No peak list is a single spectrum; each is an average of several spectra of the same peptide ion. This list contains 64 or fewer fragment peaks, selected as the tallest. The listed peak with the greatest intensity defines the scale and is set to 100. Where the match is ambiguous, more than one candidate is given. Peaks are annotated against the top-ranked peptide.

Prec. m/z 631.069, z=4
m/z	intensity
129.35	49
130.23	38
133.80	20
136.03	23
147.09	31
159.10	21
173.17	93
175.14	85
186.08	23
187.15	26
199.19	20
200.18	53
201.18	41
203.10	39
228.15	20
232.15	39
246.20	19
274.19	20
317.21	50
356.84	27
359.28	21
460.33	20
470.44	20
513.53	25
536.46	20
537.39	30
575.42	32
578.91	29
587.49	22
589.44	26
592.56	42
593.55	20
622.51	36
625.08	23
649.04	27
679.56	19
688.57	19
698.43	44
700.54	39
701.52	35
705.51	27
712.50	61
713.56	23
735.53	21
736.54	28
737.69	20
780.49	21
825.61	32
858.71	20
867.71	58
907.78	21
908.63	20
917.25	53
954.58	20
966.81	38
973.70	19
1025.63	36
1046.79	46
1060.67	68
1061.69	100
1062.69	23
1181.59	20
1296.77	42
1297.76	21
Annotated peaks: [(147.09, "y1"), (246.20, "y2"), (359.28, "y3"), (575.42, "y5"), (712.50, "y6"), (356.84, "y6++"), (825.61, "y7"), (954.58, "y8"), (1025.63, "y9"), (513.53, "y9++"), (1181.59, "y11"), (1296.77, "y12"), (649.04, "y12++"), (867.71, "y17++"), (578.91, "y17+++"), (917.25, "y18++"), (966.81, "y19++"), (1046.79, "y20++"), (203.10, "b2"), (317.21, "b3"), (159.10, "b3++"), (228.15, "y2-H2O"), (470.44, "y4-H2O"), (858.71, "y17-H2O++"), (175.14, "a2"), (698.43, "y13++ or y20+++"), (713.56, "y6 isotope"), (1297.76, "y12 isotope")]
Sequences that fit: {"MANLC(cam)VVGGHSVN(deam)GVAEIHSEIVK": "secure"}
Modifications: carbamidomethylation on C5 and deamidation on N13 | Molecular formula: C107H177N31O35S2 | Share of listed intensity explained: 45% | Bonds covered: 16 of 23

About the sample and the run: The sample comes from Zea mays. Fragmentation used: HCD. The fragment scans are low resolution (about ±0.5 m/z).